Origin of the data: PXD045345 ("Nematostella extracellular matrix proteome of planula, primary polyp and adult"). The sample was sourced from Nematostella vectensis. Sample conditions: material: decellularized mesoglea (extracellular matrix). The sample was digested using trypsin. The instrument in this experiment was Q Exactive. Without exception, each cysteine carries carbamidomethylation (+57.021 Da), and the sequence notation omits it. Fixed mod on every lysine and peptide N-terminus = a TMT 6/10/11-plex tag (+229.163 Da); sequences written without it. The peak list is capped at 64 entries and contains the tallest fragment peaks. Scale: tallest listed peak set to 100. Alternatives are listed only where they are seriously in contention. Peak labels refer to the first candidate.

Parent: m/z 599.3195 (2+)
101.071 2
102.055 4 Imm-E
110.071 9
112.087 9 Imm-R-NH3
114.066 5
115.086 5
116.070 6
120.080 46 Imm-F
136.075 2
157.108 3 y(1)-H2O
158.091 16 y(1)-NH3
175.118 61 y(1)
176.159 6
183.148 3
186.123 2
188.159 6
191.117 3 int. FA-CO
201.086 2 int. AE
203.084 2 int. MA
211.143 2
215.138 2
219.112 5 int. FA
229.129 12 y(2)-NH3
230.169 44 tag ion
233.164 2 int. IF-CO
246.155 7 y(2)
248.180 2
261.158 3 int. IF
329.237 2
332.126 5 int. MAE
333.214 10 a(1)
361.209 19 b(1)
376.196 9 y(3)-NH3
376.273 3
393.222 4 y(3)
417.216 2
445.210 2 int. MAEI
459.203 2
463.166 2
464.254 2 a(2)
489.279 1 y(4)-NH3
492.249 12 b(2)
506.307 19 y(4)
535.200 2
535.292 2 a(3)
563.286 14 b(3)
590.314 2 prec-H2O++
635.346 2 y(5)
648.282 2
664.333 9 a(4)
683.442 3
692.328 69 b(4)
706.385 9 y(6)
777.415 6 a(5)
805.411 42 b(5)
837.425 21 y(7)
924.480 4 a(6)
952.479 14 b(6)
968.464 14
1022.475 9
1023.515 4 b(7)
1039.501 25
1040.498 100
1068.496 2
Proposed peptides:
* MMAEIFAR	99%
PTMs: only the fixed ones; Elemental formula: C50[13C]4H89N12[15N]O13S2; Error: -0.4 ppm; Bond coverage: 7 of 7; Precursor neutral mass: 1196.624 Da